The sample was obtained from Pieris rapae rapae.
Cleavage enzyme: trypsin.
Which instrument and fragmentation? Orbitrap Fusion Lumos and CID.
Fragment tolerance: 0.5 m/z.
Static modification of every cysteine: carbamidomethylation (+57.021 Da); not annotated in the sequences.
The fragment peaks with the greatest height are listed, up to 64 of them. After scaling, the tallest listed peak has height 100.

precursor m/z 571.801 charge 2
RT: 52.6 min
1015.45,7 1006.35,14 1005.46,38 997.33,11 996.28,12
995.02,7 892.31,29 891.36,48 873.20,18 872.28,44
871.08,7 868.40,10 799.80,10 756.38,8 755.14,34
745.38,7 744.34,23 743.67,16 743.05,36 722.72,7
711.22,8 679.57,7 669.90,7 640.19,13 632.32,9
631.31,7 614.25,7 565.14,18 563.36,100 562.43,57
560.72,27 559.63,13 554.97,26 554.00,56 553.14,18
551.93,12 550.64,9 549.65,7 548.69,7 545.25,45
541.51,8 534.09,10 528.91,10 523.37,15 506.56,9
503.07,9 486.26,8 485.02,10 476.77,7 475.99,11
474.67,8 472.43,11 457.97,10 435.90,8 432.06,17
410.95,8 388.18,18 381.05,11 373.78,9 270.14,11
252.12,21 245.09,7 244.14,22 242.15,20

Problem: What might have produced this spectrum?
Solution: HNFIQDLQK
Confidence in the match: 99%

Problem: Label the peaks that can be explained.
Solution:
  252.12 b2 or y4++
  381.05 b3-H2O
  388.18 y3
  503.07 y4 or y8++
  562.43 precursor-H2O++
  614.25 y5-NH3
  631.31 y5
  640.19 b5
  744.34 y6
  745.38 y6 13C
  755.14 b6
  868.40 b7
  891.36 y7
  892.31 y7 13C
  996.28 b8
  1005.46 y8
  1006.35 y8 13C

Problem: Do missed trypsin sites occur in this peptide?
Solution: No site was missed.